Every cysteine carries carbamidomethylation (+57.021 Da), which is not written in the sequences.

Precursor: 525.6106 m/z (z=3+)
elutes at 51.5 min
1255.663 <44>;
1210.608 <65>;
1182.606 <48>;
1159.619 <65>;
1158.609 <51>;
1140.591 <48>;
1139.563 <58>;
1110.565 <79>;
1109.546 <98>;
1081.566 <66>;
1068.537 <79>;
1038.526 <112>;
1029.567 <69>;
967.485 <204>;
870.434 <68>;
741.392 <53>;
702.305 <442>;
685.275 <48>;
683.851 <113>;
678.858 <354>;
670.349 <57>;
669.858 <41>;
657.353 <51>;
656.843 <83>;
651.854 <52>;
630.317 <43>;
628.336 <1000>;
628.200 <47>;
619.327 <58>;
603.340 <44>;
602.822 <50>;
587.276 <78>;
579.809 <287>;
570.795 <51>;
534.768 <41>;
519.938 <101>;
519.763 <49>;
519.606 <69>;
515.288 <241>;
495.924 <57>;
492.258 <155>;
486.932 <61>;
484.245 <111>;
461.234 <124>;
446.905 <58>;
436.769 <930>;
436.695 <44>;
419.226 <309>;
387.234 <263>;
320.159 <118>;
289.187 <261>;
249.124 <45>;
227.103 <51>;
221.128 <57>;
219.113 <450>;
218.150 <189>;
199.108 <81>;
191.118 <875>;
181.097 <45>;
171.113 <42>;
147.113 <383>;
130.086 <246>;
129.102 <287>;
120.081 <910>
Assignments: 147.113 y1 +K, 218.150 y2 +A, 289.187 y3 +A, 461.234 y5 +GD, 1029.567 y10, 515.288 y10^2+, 1158.609 y11 +E, 579.809 y11^2+, 1255.663 y12 +P, 628.336 y12^2+, 419.226 y12^3+, 678.858 y13^2+ +T, 219.113 b2 +AF, 320.159 b3 +T, 129.102 y1-18, 130.086 y1-17, 1140.591 y11-18, 619.327 y12-18^2+, 669.858 y13-18^2+, 191.118 a2, 519.606 precursor-18^3+, 519.938 precursor-17^3+, 171.113 int IG, 181.097 int TP-18, 199.108 int TP, 221.128 int FT-28, 227.103 int PE, 249.124 int FT, 120.081 immonium F, 1159.619 y11 iso1
Best match: AFTPEGERLIGDAAK
Reliability: 0.99
Modified residues: none; Chemical formula: C69H111N19O23; Monoisotopic mass: 1573.8100 Da; Precursor error: -0.0 ppm; Explained intensity: 64%; Bonds covered: 8 of 14; Taxon: Homo sapiens; Observed mass: 1573.810 Da; Cleavage: one end was not made by the enzyme; Order not fixed by the main ion series: A1-F2, G6-I10, G11-D12

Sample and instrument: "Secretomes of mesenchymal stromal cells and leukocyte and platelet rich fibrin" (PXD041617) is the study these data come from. Sample source (organism): Homo sapiens. Sample conditions: material: L-PRF conditioned medium; extract: conditioned medium, 3 kDa ultrafiltration. Proteolysis was carried out with trypsin. These are HCD spectra acquired on LTQ Orbitrap Elite.